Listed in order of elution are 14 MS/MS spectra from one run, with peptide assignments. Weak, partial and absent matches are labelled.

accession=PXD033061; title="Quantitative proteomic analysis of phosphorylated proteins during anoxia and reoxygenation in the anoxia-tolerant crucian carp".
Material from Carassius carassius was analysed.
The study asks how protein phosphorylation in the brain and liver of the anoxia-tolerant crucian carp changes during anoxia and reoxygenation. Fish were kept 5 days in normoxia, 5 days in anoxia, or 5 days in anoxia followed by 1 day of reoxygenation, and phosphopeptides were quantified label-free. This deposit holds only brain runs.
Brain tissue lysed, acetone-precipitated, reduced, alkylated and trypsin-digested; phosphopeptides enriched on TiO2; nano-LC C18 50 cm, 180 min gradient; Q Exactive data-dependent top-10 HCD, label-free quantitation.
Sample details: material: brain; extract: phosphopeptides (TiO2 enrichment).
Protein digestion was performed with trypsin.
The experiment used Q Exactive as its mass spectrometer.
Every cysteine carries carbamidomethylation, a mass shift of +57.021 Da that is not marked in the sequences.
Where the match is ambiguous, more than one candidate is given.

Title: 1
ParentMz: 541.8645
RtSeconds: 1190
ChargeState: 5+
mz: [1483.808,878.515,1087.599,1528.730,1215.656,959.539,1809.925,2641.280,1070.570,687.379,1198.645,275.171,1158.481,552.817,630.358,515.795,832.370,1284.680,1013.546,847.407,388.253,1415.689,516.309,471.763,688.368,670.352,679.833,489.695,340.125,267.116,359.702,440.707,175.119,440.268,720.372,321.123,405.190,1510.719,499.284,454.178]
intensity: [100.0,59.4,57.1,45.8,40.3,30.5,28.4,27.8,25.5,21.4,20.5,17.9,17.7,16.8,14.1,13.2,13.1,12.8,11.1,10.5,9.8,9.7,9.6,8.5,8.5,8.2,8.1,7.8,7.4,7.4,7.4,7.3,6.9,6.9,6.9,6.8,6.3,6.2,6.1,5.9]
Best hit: M(+15.99)FYVSHDPNDPNEKHPELVHKR 60%
Fragment ions:
y(1)	175.119
a(2)	267.116
int SHD	340.125
y(3)	440.268
y(8)-18^2+	499.284
y(7)	878.515
b(10)-64	1158.481
y(12)	1483.808
y(15)	1809.925

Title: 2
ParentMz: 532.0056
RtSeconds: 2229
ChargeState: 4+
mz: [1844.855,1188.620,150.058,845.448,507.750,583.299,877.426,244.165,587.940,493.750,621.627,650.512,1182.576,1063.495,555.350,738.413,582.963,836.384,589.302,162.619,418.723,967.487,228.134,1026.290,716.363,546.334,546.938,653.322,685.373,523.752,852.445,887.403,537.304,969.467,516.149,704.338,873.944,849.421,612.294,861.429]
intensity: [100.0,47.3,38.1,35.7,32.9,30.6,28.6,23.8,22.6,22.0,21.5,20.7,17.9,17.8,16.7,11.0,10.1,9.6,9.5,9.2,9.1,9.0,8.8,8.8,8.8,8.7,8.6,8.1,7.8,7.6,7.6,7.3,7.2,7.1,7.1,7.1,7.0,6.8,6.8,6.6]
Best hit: TNHERPAAHVS(+79.97)PERVTIM 90%
Fragment ions:
y(1)	150.058
b(9)^2+	507.750
b(15)^3+	587.940
b(16)^3+	621.627
y(7)	845.448
b(8)	877.426
b(11)-98	1182.576
b(16)-18	1844.855

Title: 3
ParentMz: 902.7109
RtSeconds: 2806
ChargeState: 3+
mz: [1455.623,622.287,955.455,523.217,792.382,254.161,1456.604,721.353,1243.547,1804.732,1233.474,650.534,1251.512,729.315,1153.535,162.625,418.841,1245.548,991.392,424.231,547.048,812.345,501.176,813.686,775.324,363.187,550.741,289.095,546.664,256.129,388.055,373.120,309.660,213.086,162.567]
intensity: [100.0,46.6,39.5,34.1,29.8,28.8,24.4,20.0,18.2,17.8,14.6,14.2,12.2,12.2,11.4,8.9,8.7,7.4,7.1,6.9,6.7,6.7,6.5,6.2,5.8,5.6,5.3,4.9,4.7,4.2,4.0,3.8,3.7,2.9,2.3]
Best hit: RPTS(+79.97)PSSSQENPDCQYAVVCSEK 60% / RPT(+79.97)SPSSSQENPDCQYAVVCSEK 10% / RPTSPSS(+79.97)SQENPDCQYAVVCSEK 5% / RPTSPS(+79.97)SSQENPDCQYAVVCSEK 5%
Fragment ions under the best match:
int PD	213.086
b(2)	254.161
int CQ	289.095
y(3)	363.187
int PDC	373.120
b(4)-98	424.231
int PDCQ	501.176
y(4)	523.217
y(5)	622.287
y(6)	721.353
y(8)	955.455
b(9)-17	991.392
y(10)	1243.547
b(11)	1251.512
y(12)	1455.623

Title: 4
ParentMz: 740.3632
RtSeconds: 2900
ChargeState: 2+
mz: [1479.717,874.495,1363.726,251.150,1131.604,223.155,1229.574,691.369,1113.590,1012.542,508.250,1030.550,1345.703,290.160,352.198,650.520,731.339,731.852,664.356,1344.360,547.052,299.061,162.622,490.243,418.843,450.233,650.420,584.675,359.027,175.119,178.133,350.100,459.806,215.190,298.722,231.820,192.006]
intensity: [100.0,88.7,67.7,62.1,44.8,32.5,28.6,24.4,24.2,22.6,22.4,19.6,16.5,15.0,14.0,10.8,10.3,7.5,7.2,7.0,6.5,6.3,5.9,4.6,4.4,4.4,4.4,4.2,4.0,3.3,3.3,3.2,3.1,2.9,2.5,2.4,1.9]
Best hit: HLTSS(+79.97)PITLSTSR 90% / HLTS(+79.97)SPITLSTSR 10%
Fragment ions under the best match:
y(1)	175.119
a(2)	223.155
b(2)	251.150
b(3)	352.198
y(4)	450.233
b(5)-98	508.250
y(6)	664.356
parent-98^2+	691.369
parent-17^2+	731.852
y(8)	874.495
y(10)-98	1030.550
y(11)-98	1131.604
y(11)	1229.574
parent	1479.717

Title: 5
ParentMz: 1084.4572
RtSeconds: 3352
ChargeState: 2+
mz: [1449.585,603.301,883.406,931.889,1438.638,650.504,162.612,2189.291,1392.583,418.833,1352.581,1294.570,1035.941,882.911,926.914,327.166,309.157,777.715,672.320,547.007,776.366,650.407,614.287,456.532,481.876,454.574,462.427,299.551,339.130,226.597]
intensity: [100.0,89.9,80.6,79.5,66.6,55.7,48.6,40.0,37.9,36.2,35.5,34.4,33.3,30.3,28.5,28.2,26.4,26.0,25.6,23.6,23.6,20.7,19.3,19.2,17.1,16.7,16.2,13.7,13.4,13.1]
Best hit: FASPTQSGPTSSSYS(+79.97)PTEEK 85%
Fragment ions:
int PTQ-18	309.157
int PTQ	327.166
y(5)	603.301
b(6)-18	614.287
y(6)-98	672.320
b(8)	776.366
y(17)-98^2+	882.911
y(17)^2+	931.889
y(12)-98	1294.570
y(12)	1392.583
y(14)-98	1438.638
y(13)	1449.585

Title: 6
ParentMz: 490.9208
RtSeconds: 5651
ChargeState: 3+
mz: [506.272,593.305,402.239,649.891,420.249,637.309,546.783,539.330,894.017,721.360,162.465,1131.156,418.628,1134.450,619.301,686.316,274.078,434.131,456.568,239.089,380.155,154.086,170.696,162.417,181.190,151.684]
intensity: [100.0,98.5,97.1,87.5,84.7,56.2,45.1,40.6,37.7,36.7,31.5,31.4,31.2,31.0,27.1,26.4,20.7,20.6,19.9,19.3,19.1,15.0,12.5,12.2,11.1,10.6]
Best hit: RIS(+79.97)SLLQSPSFR 70% / RISS(+79.97)LLQSPSFR 20%
Fragment ions under the best match:
y(4)	506.272
b(5)-98	539.330
y(5)	593.305
b(5)-18	619.301
b(5)	637.309
y(6)	721.360

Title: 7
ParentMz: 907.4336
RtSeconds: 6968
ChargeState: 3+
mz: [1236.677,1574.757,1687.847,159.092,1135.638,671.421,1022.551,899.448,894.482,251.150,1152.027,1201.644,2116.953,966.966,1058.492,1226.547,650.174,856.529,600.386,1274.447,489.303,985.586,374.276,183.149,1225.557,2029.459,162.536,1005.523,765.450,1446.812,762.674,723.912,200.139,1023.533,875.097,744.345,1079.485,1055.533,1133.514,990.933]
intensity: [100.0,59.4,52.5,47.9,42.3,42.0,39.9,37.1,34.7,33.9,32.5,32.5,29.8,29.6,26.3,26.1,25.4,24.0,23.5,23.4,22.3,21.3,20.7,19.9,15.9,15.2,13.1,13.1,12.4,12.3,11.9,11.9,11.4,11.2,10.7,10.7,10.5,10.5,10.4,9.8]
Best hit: AKSMDSSDLS(+79.97)DGPITLQEYLDVKK 25% / AKSMDSS(+79.97)DLSDGPITLQEYLDVKK 25% / AKSMDS(+79.97)SDLSDGPITLQEYLDVKK 20% / AKS(+79.97)MDSSDLSDGPITLQEYLDVKK 20%
Fragment ions under the best match:
b(2)	200.139
y(3)	374.276
y(4)	489.303
y(12)^2+	723.912
b(15)-98^2+	744.345
y(6)	765.450
y(7)	894.482
y(8)-17	1005.523
y(8)	1022.551
y(9)	1135.638
y(20)^2+	1152.027
y(10)	1236.677
b(12)	1274.447
y(12)	1446.812

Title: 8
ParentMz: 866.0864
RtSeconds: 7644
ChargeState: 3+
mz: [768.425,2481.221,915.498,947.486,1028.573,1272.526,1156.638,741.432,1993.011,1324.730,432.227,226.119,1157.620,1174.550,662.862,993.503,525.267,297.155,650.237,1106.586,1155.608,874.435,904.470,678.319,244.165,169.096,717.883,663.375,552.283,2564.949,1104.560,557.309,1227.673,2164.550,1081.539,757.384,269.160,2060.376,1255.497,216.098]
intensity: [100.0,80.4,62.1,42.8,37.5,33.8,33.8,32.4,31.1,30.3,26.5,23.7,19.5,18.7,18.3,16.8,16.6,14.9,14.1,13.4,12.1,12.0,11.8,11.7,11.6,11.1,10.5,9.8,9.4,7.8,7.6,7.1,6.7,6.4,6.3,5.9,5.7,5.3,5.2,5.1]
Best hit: TAGPPQGS(+79.97)PVDGQPAGALFPQGLEPK 85% / T(+79.97)AGPPQGSPVDGQPAGALFPQGLEPK 5%
Fragment ions under the best match:
int PA	169.096
int PQ	226.119
y(2)	244.165
int QPA	297.155
int PQGLE	525.267
b(6)	552.283
int PAGALF	557.309
y(13)^2+	662.862
b(8)-98	678.319
y(14)-18^2+	717.883
y(7)	768.425
b(10)-98	874.435
y(8)	915.498
y(9)	1028.573
y(11)	1156.638
b(13)-98	1174.550
y(12)	1227.673
b(13)-17	1255.497
b(13)	1272.526
y(13)	1324.730

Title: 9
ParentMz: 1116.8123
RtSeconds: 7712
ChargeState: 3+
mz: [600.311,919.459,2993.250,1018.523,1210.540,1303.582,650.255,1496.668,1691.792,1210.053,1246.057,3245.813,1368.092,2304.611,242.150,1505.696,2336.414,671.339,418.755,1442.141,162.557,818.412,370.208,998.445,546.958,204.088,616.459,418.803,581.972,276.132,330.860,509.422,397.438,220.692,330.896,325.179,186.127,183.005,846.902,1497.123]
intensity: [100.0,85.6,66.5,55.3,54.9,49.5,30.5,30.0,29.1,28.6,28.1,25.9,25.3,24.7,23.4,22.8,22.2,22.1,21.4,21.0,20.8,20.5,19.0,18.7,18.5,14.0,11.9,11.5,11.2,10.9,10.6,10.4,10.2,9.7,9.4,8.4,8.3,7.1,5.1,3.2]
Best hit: IQQFEDAGS(+79.97)DEEDIWDEKDVTFAPEAQR 90%
Fragment ions:
b(2)	242.150
int QF	276.132
b(3)	370.208
y(5)	600.311
y(6)	671.339
y(7)	818.412
y(8)	919.459
y(9)	1018.523
y(21)-98^2+	1210.053
y(13)	1505.696
y(14)	1691.792

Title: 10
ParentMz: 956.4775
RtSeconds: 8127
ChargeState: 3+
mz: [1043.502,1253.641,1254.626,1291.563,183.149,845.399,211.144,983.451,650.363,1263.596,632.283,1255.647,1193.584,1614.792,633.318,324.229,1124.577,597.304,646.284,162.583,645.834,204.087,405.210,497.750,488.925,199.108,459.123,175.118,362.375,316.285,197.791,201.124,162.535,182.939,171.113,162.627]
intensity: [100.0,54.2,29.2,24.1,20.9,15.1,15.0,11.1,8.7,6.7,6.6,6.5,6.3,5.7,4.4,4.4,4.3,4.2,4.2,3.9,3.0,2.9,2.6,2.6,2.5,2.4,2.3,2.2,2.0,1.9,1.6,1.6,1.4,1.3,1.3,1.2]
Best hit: LAQDNRTDS(+79.97)PLPILPLPTPDVETER 80% / LAQDNRT(+79.97)DSPLPILPLPTPDVETER 10%
Fragment ions under the best match:
int PT-28	171.113
y(1)	175.118
int PL-28	183.149
int PT	199.108
int PL	211.144
int LPI	324.229
y(3)	405.210
b(11)-98^2+	597.304
y(5)	633.318
b(12)-98^2+	645.834
b(11)^2+	646.284
y(7)	845.399
b(9)-98	983.451
y(9)	1043.502
b(11)-98	1193.584
y(11)	1253.641
b(11)	1291.563
b(14)	1614.792

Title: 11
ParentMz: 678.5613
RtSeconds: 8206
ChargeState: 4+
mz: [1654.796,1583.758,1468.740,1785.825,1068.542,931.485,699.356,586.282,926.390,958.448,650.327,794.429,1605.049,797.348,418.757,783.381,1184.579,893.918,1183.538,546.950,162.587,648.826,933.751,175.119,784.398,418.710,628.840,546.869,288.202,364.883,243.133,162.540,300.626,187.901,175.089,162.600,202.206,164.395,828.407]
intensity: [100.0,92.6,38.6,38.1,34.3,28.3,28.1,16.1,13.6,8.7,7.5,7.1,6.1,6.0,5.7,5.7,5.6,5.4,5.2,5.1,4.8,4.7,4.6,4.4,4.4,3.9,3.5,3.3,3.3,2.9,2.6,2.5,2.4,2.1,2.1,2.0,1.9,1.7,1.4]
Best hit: S(+79.97)KSDSVLEMADATLDHHDMLFLR 40% / SKS(+79.97)DSVLEMADATLDHHDMLFLR 30% / SKSDS(+79.97)VLEMADATLDHHDMLFLR 30%
Fragment ions under the best match:
y(1)	175.119
int LE	243.133
y(2)	288.202
b(6)-98	586.282
y(10)^2+	648.826
y(11)^2+	699.356
y(13)-18^2+	783.381
y(6)	794.429
b(7)	797.348
b(8)-98	828.407
b(8)	926.390
y(7)	931.485
y(8)	1068.542
y(12)	1468.740
y(13)	1583.758
y(14)	1654.796
y(15)	1785.825

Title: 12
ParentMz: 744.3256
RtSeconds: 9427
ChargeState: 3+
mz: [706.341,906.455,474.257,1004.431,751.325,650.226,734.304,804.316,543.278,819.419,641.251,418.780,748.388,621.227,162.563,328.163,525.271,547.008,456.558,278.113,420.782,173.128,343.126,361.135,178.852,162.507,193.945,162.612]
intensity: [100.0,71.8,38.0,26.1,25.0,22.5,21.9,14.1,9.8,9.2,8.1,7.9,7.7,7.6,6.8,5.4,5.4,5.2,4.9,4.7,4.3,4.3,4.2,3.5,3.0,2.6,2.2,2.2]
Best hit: SGSEYNLPTFMSLYS(+79.97)PTEK 90%
Fragment ions:
int YN	278.113
b(4)-18	343.126
b(4)	361.135
y(4)	474.257
y(5)-98	543.278
y(5)	641.251
y(6)-98	706.341
b(7)-17	734.304
b(7)	751.325
y(6)	804.316
y(7)-98	819.419
y(8)-98	906.455
y(8)	1004.431

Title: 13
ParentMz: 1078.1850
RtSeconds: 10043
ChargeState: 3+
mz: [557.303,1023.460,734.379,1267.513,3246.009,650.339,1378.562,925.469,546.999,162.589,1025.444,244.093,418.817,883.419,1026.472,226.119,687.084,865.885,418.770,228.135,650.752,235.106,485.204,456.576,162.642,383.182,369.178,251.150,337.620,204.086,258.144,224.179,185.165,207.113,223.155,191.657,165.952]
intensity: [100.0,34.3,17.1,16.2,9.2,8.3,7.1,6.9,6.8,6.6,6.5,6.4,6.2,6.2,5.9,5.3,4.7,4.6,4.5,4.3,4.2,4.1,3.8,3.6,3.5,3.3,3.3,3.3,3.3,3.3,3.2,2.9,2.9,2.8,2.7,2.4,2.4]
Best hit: VLGFGSSFLSSASNLISAVQDEPSTT(+79.97)PPTSR 30% / VLGFGSSFLSSASNLISAVQDEPS(+79.97)TTPPTSR 20% / VLGFGSSFLSSASNLISAVQDEPST(+79.97)TPPTSR 10%
Fragment ions under the best match:
a(2)	185.165
int SF-28	207.113
int NL	228.135
int SF	235.106
int QD	244.093
int SAV	258.144
y(5)	557.303
y(16)^2+	883.419
y(9)-98	925.469
y(9)	1023.460
y(11)	1267.513
y(12)-17	1378.562

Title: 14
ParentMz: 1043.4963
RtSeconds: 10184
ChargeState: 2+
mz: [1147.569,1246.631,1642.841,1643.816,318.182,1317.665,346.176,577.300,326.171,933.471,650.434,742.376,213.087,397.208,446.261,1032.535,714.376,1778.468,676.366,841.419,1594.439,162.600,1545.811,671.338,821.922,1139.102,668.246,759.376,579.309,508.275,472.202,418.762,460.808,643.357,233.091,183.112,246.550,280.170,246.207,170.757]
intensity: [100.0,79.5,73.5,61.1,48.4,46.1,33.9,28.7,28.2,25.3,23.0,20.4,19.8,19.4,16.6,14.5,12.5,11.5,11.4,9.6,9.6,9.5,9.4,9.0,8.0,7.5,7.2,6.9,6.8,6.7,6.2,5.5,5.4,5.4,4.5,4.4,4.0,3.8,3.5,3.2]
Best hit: YS(+79.97)IPDLAVDVEQVMGLEK 99%
Fragment ions:
int PD	213.087
b(2)-98	233.091
int IPD	326.171
b(3)-98	346.176
int PDLA	397.208
y(4)	446.261
int DVEQ	472.202
y(5)	577.300
b(6)-98	671.338
y(6)	676.366
b(7)-98	742.376
y(15)^2+	821.922
y(8)	933.471
y(9)	1032.535
y(10)	1147.569
y(11)	1246.631
y(12)	1317.665
y(14)	1545.811
y(15)	1642.841